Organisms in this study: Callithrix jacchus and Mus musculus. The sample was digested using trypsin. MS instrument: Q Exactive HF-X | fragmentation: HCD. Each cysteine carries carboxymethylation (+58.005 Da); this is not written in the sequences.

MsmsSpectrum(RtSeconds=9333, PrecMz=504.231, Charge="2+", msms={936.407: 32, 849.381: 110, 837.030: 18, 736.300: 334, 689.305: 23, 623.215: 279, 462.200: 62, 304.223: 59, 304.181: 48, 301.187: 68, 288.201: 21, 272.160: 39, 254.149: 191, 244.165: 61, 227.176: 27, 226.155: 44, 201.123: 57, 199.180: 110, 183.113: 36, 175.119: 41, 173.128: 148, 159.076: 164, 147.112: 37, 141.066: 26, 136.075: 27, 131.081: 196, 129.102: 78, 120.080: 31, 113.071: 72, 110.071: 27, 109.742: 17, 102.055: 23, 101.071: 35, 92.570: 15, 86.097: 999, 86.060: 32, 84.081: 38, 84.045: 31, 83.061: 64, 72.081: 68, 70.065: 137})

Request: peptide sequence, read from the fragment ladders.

With a charge of 2+, the precursor at m/z 504.231 amounts to 1006.447 Da as a neutral molecule.

y series from the C-terminal end, starting value H2O + H+ (19.018):
y1 147.112: +128.094 = K
y2 244.165: +97.053 = P
y3 301.187: +57.022 = G
y4 462.200: +161.013 = C(+58.01)
y5 623.215: +161.015 = C(+58.01)
y6 736.300: +113.085 = L/I
y7 849.381: +113.081 = L/I
y8 936.407: +87.026 = S
Last y ion to whole peptide (MH+): 71.05 = A

Reading from the N-terminal end, the b series starts at a proton (1.007):
b2 159.076: +158.069 = perhaps A + S, or G + T (order unknown)
b3 272.160: +113.084 = L/I

The spectrum matches ASLLCCGPK, whose calculated mass is 1006.446 Da. The masses do not tell L from I, so that choice is not read from the ladders.

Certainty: 0.99
Ion assignments: y1 (147.112); y2 (244.165); y3 (301.187); y4 (462.200); y5 (623.215); y6 (736.300); y7 (849.381); y8 (936.407); b2 (159.076); b3 (272.160); y1-H2O (129.102); y2-H2O (226.155); b2-H2O (141.066); b3-H2O (254.149); a2 (131.081); int. SL-CO (173.128); int. SL-H2O (183.113); int. LL-CO (199.180); int. SL (201.123); int. LL (227.176); immonium P (70.065); immonium K-NH3 (84.081); immonium L/I (86.097)